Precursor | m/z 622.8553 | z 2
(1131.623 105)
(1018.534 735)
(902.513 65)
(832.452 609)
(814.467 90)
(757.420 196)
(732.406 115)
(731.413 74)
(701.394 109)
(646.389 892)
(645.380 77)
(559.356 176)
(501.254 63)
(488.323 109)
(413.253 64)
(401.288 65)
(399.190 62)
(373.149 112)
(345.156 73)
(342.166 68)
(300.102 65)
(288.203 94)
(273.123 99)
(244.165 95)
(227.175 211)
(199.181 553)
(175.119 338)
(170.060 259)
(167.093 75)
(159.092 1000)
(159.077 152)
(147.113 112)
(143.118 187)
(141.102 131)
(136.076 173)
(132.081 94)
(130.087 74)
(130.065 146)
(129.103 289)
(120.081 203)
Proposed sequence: ILWE[Carbamidomethyl]SASLLR (0.90)
Modified residues: carbamidomethylation on E4
Molecular formula: C57H93N15O16
Theoretical neutral mass: 1243.6925 Da
Precursor mass error: +2.9 ppm
Organism: Bos taurus
Measured neutral mass: 1243.696 Da
Order not shown by the fragments: none
Peak identities: 159.077 internal-SA; 159.092 immonium W; 175.119 y1; 199.181 a2; 227.175 b2; 288.203 y2; 345.156 internal-WE[Carbamidomethyl]-CO; 373.149 internal-WE[Carbamidomethyl]; 401.288 y3; 413.253 b3; 488.323 y4; 501.254 y8-NH3++; 559.356 y5; 646.389 y6; 832.452 y7; 1018.534 y8; 1131.623 y9

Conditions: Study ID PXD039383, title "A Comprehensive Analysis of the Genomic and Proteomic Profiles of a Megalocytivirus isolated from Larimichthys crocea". Organism(s): Megalocytivirus sp. Digested with trypsin. Fragmentation was carried out by HCD, with Q Exactive HF as the instrument.